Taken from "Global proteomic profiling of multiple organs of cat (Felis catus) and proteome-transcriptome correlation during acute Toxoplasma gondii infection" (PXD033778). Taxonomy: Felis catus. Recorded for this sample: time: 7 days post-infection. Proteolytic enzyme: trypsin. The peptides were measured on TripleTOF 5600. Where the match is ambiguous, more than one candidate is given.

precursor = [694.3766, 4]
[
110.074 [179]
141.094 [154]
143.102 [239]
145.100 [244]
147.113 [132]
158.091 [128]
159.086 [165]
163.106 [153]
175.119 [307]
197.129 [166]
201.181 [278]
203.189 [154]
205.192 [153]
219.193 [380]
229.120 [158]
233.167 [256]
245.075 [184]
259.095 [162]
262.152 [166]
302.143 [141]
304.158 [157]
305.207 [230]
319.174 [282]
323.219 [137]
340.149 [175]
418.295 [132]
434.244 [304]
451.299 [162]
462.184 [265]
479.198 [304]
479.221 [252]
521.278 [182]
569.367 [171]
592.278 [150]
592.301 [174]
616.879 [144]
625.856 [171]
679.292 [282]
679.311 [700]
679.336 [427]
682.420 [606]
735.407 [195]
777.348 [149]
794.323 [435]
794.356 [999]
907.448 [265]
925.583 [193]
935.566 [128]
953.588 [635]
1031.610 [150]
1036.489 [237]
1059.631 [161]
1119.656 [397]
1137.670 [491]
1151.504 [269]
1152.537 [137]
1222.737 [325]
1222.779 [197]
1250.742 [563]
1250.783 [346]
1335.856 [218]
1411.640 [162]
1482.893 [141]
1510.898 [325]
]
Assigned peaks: 175.119: y1, 262.152: y2, 319.174: y3, 479.198: y4, 592.278: y5, 679.311: y6, 794.356: y7, 907.448: y8, 1036.489: y9, 1151.504: y10, 1411.640: y12, 521.278: b2, 953.588: b3, 1137.670: b5, 1250.742: b6, 682.420: b7++, 1510.898: b8, 158.091: y1-NH3, 302.143: y3-NH3, 462.184: y4-NH3, 935.566: b3-H2O, 1119.656: b5-H2O, 616.879: b6-H2O++, 925.583: a3, 245.075: internal DE
Proposed peptide: [iTRAQ8plex]-ESK[iTRAQ8plex]PSIIFIDEIDSLC[Carbamidomethyl]GSR
Match confidence: near certain
Formula: C107[13C]14H200N30[15N]2O39S
Error: -0.3 ppm
Bond coverage: 16 of 18
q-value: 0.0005
Species: Felis catus
Observed mass: 2773.477 Da
Order taken from the database: E1-S2, P4-S5